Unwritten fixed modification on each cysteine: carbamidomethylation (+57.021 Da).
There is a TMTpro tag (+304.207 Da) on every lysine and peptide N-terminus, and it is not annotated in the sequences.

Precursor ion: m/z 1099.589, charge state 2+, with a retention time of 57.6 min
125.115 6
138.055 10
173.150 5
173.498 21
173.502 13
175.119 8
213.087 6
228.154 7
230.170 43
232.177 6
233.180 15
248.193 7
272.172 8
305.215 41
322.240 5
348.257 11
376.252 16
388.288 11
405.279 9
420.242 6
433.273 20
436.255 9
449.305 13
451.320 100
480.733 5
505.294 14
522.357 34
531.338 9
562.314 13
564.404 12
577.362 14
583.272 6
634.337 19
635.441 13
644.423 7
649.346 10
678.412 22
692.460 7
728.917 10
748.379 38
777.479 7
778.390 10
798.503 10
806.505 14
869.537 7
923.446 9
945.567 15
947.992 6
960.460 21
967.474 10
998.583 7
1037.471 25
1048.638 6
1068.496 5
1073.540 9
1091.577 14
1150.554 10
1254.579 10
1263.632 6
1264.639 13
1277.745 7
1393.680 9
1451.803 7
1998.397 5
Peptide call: QESEGSDLLENQIK
Conf.: firm, 99%
Elemental formula: C81[13C]14H158N20[15N]4O34
Theoretical neutral mass: 2197.1723 Da
Matched intensity: 33%
Taxon: Rattus norvegicus
Measured neutral mass: 2197.163 Da
Order not shown by the fragments: G5-D7
Matched peaks:
125.115 6 unknown
138.055 10 unknown
173.150 5 unknown
173.498 21 unknown
173.502 13 unknown
175.119 8 unknown
213.087 6 unknown
228.154 7 unknown
230.170 43 unknown
232.177 6 unknown
233.180 15 unknown
248.193 7 unknown
272.172 8 unknown
305.215 41 whole tag
322.240 5 unknown
348.257 11 unknown
376.252 16 unknown
388.288 11 unknown
405.279 9 a1
420.242 6 unknown
433.273 20 b1
436.255 9 unknown
449.305 13 unknown
451.320 100 y1
480.733 5 unknown
505.294 14 unknown
522.357 34 unknown
531.338 9 unknown
562.314 13 b2
564.404 12 y2
577.362 14 unknown
583.272 6 unknown
634.337 19 unknown
635.441 13 unknown
644.423 7 unknown
649.346 10 b3
678.412 22 unknown
692.460 7 y3
728.917 10 unknown
748.379 38 unknown
777.479 7 unknown
778.390 10 b4
798.503 10 unknown
806.505 14 y4
869.537 7 unknown
923.446 9 unknown
945.567 15 unknown
947.992 6 unknown
960.460 21 unknown
967.474 10 unknown
998.583 7 unknown
1037.471 25 b7
1048.638 6 y6
1068.496 5 unknown
1073.540 9 unknown
1091.577 14 unknown
1150.554 10 b8
1254.579 10 unknown
1263.632 6 b9
1264.639 13 unknown
1277.745 7 unknown
1393.680 9 unknown
1451.803 7 unknown
1998.397 5 unknown

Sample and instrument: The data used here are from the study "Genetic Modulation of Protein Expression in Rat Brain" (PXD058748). The sample was prepared from Rattus norvegicus. The sample: material: whole brain. Cleavage enzyme: trypsin. MS2 spectra: HCD, acquired on Orbitrap Fusion.